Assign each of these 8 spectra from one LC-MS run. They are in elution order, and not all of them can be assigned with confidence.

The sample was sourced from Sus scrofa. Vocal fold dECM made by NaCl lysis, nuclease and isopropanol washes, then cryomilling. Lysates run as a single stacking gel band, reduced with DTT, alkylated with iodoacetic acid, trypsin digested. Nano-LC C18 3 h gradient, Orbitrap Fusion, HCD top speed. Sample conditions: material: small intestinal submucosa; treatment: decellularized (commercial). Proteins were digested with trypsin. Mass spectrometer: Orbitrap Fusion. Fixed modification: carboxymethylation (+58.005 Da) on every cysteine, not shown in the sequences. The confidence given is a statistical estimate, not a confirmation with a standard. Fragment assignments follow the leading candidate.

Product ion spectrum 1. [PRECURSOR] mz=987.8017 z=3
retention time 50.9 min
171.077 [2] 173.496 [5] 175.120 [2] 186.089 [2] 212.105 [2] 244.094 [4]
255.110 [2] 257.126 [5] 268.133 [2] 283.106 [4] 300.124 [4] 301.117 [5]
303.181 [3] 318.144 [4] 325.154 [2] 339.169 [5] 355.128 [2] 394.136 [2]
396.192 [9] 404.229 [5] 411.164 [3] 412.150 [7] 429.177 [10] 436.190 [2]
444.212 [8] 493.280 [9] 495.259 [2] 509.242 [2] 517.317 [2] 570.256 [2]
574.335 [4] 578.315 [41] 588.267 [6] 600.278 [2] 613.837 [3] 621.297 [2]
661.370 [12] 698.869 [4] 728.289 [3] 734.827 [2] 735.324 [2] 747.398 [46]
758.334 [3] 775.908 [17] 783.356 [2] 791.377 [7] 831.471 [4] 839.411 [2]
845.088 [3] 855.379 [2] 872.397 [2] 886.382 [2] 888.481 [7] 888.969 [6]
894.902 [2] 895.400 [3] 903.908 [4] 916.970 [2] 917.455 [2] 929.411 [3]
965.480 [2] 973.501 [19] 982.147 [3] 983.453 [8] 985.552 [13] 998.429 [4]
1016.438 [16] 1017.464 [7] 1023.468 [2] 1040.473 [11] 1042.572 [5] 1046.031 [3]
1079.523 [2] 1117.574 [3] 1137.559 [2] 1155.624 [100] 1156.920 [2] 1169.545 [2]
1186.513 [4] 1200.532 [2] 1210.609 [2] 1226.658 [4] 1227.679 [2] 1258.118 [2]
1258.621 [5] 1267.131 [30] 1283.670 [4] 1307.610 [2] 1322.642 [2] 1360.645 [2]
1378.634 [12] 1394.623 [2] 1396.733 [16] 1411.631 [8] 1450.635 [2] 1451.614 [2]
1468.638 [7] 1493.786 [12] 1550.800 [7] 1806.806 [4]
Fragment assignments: int(P[Oxidation]G) at 171.077, y1 at 175.120, int(GQ) at 186.089, int(GPG) at 212.105, b3 at 244.094, int(AGQ) at 257.126, int(GPP[Oxidation]) at 268.133, b4-H2O at 283.106, int(P[Oxidation]GE) at 300.124, b4 at 301.117, y3 at 303.181, int(GPP[Oxidation]G) at 325.154, int(PP[Oxidation]GA) at 339.169, int(P[Oxidation]QGP) at 396.192, y4 at 404.229, b5-H2O at 411.164, b5-NH3 at 412.150, b5 at 429.177, y11++ at 493.280, int(P[Oxidation]GPGGI) at 495.259, int(P[Oxidation]QGPP[Oxidation]) at 509.242, y5 at 517.317, y6 at 574.335, y13++ at 578.315, y14++ at 613.837, y7 at 661.370, y16++ at 698.869, b8 at 728.289, b16++ at 734.827, b16++ isotope at 735.324, y17++ at 747.398, y18++ at 775.908, b17++ at 783.356, y9 at 831.471, b20-H2O++ at 894.902, b10-H2O at 895.400, b20++ at 903.908, parent-NH3+++ at 982.147, y11 at 985.552, y12 at 1042.572, y25++ at 1117.574, y13 at 1155.624, y27++ at 1210.609, y14 at 1226.658, y28-H2O++ at 1258.118, y28-NH3++ at 1258.621, y28++ at 1267.131, y15 at 1283.670, y29-NH3++ at 1322.642, y16 at 1396.733, b15 at 1411.631, b16-H2O at 1450.635, b16-NH3 at 1451.614, b16 at 1468.638, y17 at 1493.786, y18 at 1550.800, b20 at 1806.806
Call: GDAGQP[Oxidation]GEKGSP[Oxidation]GP[Oxidation]QGPP[Oxidation]GAP[Oxidation]GPGGISGITGAR
P(correct): 0.75
Precursor neutral mass: 2960.383 Da

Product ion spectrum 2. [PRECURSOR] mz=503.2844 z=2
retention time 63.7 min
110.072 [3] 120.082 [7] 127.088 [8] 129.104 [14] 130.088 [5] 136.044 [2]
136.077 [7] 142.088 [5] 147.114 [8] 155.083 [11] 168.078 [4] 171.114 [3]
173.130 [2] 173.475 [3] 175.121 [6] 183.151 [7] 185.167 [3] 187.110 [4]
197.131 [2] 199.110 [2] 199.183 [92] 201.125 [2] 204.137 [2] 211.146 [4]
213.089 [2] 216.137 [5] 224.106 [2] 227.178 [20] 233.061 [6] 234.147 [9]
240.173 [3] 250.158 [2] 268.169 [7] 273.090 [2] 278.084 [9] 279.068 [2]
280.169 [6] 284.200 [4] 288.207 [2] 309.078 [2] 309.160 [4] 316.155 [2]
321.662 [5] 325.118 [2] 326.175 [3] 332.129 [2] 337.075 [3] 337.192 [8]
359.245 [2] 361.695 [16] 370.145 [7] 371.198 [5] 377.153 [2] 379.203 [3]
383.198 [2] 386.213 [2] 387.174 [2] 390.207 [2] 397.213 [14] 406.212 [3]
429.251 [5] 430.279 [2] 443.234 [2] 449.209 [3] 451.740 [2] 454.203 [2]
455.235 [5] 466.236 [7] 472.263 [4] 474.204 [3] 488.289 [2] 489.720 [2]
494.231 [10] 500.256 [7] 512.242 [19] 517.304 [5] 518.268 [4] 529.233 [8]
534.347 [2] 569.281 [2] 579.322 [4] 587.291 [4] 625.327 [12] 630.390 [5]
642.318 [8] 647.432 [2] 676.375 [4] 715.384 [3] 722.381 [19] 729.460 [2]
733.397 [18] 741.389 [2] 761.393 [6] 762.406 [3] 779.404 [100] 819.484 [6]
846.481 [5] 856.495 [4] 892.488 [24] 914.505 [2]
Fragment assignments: int(GP-CO) at 127.088, y1-H2O at 129.104, y1-NH3 at 130.088, imm. Y at 136.077, y1 at 147.114, int(GP) at 155.083, int(LG) at 171.114, int(PL-CO) at 183.151, a2 at 199.183, int(PL) at 211.146, y2-H2O at 216.137, b2 at 227.178, y2 at 234.147, int(LGP) at 268.169, b3 at 284.200, int(PLS[Formyl]) at 326.175, y6++ at 361.695, y3-H2O at 379.203, int(GPLS[Formyl]) at 383.198, y7++ at 390.207, y3 at 397.213, y4-H2O at 494.231, y4 at 512.242, y5 at 625.327, y6 at 722.381, y7-H2O at 761.393, y7 at 779.404, y8 at 892.488
Call: ILGPLS[Formyl]YSK
P(correct): 0.90
Elemental formula: C47H76N10O14 | Precursor error: -0.0 ppm | Precursor neutral mass: 1004.554 Da

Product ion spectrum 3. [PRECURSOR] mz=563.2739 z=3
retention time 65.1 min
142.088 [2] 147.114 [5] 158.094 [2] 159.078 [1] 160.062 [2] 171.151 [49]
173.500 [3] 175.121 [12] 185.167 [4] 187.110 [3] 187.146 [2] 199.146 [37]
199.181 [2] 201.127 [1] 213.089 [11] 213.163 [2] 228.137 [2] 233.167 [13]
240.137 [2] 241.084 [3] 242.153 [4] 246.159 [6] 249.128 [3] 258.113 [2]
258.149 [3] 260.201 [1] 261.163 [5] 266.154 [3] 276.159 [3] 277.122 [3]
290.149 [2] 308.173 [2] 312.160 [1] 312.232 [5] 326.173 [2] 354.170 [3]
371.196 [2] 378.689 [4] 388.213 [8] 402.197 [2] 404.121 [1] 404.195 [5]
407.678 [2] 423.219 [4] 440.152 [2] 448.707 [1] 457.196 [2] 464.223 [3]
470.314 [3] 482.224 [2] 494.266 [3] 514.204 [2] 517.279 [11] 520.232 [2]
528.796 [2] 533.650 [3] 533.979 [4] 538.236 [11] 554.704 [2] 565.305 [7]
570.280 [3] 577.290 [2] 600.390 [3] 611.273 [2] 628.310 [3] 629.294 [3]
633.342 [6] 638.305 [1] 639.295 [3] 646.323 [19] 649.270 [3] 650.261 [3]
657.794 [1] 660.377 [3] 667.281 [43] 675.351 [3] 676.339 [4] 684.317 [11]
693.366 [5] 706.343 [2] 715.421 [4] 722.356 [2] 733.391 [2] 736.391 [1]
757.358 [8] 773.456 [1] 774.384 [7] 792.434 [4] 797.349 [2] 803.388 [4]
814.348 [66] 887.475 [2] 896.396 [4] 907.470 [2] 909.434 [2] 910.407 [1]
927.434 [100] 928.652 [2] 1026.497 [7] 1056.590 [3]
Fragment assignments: y1 at 147.114, y2-H2O at 258.149, y2 at 276.159, b3 at 308.173, y7-NH3++ at 388.213, b8++ at 448.707, y4 at 494.266, y5 at 565.305, b5 at 570.280, b6-NH3 at 667.281, y6-NH3 at 676.339, b6 at 684.317, y6 at 693.366, y7 at 792.434, b8 at 896.396, y8 at 907.470
Call: LGHDFNPDVQAAFQ[Deamidated]K
P(correct): 0.99
Elemental formula: C76H110N20O24 | Precursor error: -0.2 ppm | Precursor neutral mass: 1686.800 Da

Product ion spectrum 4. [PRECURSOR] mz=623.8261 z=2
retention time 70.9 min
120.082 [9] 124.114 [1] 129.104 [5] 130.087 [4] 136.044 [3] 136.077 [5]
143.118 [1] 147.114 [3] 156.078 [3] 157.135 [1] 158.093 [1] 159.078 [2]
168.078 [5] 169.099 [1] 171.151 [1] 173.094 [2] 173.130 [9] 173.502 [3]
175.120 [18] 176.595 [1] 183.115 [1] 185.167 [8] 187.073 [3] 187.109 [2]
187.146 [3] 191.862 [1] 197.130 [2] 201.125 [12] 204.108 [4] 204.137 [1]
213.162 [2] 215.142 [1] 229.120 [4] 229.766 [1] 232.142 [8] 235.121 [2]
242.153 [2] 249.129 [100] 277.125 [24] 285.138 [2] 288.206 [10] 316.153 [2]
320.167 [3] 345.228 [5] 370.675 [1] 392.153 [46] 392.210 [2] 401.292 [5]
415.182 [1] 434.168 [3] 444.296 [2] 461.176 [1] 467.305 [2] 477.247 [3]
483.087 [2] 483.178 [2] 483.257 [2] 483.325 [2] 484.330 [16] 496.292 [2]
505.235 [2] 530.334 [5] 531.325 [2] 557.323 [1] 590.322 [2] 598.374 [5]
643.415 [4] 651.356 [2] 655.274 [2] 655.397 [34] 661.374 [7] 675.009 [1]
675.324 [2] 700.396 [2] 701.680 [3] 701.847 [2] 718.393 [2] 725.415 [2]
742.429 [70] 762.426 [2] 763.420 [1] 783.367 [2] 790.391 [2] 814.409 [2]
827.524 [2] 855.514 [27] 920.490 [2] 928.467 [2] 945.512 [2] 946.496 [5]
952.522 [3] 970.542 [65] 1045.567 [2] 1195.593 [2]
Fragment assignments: a1 at 136.044, y1-NH3 at 158.093, int(LS-CO) at 173.130, y1 at 175.120, int(LS-H2O) at 183.115, int(VL-CO) at 185.167, int(PV) at 197.130, int(LS) at 201.125, int(VL) at 213.162, int(ID) at 229.120, a2 at 249.129, b2 at 277.125, y2 at 288.206, int(DLS) at 316.153, b3 at 392.153, y4-NH3 at 467.305, y4 at 484.330, b4 at 505.235, y5 at 598.374, y6 at 655.397, y7 at 742.429, y8 at 855.514, y9 at 970.542
Call: M[Dioxidation]IDLSGNPVLR
P(correct): 0.85
Elemental formula: C52H91N15O18S | Precursor error: -0.9 ppm | Precursor neutral mass: 1245.638 Da

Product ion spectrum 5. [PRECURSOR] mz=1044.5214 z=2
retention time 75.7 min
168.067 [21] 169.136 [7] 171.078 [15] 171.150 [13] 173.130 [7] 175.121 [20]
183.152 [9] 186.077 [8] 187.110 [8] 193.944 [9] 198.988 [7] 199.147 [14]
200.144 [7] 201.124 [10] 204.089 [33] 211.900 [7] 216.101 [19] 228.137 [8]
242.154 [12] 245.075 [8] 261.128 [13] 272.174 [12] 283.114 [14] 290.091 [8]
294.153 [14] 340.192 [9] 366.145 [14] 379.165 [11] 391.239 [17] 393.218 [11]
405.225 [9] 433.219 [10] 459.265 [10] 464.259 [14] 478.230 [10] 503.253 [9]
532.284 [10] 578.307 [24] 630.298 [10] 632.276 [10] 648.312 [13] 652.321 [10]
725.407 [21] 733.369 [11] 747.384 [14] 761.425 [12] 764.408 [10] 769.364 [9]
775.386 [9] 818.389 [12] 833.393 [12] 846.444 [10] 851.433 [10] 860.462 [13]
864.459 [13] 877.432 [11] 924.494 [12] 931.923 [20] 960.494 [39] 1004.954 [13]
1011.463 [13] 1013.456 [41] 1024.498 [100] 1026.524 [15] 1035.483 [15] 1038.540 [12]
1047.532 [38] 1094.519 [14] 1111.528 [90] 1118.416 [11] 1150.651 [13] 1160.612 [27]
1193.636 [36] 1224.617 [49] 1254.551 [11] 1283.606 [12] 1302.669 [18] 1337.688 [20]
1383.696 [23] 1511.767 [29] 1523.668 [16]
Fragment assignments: a2 at 171.150, b2 at 199.147, y2 at 294.153, int(SQY) at 379.165, y3 at 393.218, y4 at 464.259, y5 at 578.307, int(PM[Dioxidation]SVNA) at 632.276, b7-H2O at 733.369, y7-NH3 at 747.384, y7 at 764.408, b8-H2O at 846.444, b8 at 864.459, y9-CH4SO at 960.494, y9 at 1024.498, y10-CH4SO at 1047.532, y10 at 1111.528, y11-CH4SO at 1160.612, y11 at 1224.617, y12 at 1337.688, y14 at 1511.767
Call: VVSQYSSLLSPM[Dioxidation]SVNAVM[Oxidation]K
P(correct): 0.90
Elemental formula: C89H150N22O31S2 | Precursor error: +0.2 ppm | Organism: Sus scrofa | Precursor neutral mass: 2087.028 Da

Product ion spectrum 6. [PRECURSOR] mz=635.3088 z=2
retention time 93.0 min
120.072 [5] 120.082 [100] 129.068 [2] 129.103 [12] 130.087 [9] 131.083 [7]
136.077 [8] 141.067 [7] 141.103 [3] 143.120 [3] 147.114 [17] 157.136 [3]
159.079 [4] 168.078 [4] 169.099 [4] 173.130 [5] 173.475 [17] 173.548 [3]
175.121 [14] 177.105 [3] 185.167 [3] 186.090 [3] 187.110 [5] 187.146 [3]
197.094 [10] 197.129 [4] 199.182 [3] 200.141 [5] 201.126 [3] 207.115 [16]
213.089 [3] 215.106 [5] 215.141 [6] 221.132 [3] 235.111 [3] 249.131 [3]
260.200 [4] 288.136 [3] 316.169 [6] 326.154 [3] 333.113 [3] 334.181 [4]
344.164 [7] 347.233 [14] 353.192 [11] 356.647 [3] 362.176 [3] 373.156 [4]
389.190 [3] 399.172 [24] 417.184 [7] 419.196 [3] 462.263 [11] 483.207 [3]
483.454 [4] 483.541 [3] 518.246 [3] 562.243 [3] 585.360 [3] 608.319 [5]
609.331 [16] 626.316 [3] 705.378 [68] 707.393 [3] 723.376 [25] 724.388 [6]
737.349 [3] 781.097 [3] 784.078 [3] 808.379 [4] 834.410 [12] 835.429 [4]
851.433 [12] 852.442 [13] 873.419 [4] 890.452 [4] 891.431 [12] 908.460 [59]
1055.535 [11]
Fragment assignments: imm. F at 120.082, y1-H2O at 129.103, y1-NH3 at 130.087, y1 at 147.114, int(SL-CO) at 173.130, int(GQ) at 186.090, a2 at 187.110, b2-H2O at 197.094, int(SL) at 201.126, int(SF-CO) at 207.115, b2 at 215.106, int(SF) at 235.111, y2 at 260.200, a3 at 334.181, b3-H2O at 344.164, y3 at 347.233, b3 at 362.176, b4 at 419.196, y4 at 462.263, y5 at 609.331, parent-H2O++ at 626.316, y6 at 723.376, b7 at 808.379, y7-NH3 at 834.410, y7 at 851.433, y7 isotope at 852.442, y8-H2O at 890.452, y8-NH3 at 891.431, y8 at 908.460, y9 at 1055.535
Call: [Formyl]-VSFGQNFDSLK
P(correct): 0.70
Competing matches: VS[Formyl]FGQNFDSLK (prob. 0.15)
Precursor neutral mass: 1268.603 Da

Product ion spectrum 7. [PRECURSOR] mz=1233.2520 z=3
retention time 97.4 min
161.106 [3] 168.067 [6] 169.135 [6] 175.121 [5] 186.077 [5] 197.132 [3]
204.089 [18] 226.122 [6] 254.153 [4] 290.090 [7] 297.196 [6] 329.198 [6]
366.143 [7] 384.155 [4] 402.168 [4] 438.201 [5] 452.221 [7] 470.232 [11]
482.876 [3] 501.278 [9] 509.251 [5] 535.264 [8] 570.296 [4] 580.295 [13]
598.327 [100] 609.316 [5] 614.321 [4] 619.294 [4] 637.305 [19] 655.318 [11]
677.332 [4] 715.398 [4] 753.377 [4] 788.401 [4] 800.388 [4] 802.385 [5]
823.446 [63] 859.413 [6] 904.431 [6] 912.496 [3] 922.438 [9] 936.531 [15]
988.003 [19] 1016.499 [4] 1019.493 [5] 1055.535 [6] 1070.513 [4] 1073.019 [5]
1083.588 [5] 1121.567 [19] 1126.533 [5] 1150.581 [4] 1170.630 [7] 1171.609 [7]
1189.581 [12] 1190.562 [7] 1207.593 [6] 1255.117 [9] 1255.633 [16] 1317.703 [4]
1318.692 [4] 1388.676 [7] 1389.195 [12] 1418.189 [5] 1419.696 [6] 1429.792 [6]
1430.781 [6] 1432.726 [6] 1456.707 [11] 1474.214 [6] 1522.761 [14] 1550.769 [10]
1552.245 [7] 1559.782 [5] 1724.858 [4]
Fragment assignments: int(PV-CO) at 169.135, int(PV) at 197.132, int(PQ) at 226.122, int(GPV) at 254.153, b5-H2O at 384.155, b5 at 402.168, int(P[Oxidation]GPP[Oxidation]G) at 438.201, int(PPQE) at 452.221, y4 at 501.278, y5 at 598.327, b8-H2O at 637.305, b8 at 655.318, int(PQPPQE) at 677.332, y7 at 823.446, b11-H2O at 904.431, b11 at 922.438, y8 at 936.531, y18++ at 988.003, y19++ at 1016.499, b12 at 1019.493, y20++ at 1073.019, y9 at 1083.588, y21++ at 1121.567, y10 at 1170.630, y23-H2O++ at 1189.581, y24++ at 1255.117, y11 at 1317.703, y27++ at 1388.676, y12 at 1432.726, b17 at 1456.707, y31++ at 1550.769
Call: TGDAGPVGPP[Oxidation]GPP[Oxidation]GP[Oxidation]PGPP[Oxidation]GPPSGGFDFSFLPQPPQEK
P(correct): 0.35
Precursor neutral mass: 3696.734 Da

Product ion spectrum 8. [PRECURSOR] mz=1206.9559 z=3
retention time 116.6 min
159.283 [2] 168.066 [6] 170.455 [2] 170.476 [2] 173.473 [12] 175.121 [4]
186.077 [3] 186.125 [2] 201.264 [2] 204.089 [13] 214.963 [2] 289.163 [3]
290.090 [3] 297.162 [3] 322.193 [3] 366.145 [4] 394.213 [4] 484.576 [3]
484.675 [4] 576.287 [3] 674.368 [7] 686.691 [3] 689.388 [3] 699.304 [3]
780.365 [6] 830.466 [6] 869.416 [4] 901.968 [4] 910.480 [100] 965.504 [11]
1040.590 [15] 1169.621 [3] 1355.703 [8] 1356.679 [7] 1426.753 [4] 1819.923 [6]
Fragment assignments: y1 at 175.121, y3 at 289.163, int(QPPA) at 394.213, y8 at 674.368, y10 at 830.466, b8 at 869.416, y20-NH3++ at 901.968, y20++ at 910.480, y21-H2O++ at 965.504, y12 at 1040.590, y13 at 1169.621, y15 at 1355.703, y16 at 1426.753, y20 at 1819.923
Call: GLDYYTGVIYEAVLLQPPAQAGEEPLGVGSVAAGGR selected as M+1
P(correct): 0.90
Elemental formula: C163H253N41O52 | Precursor neutral mass: 3617.846 Da (M+1 peak)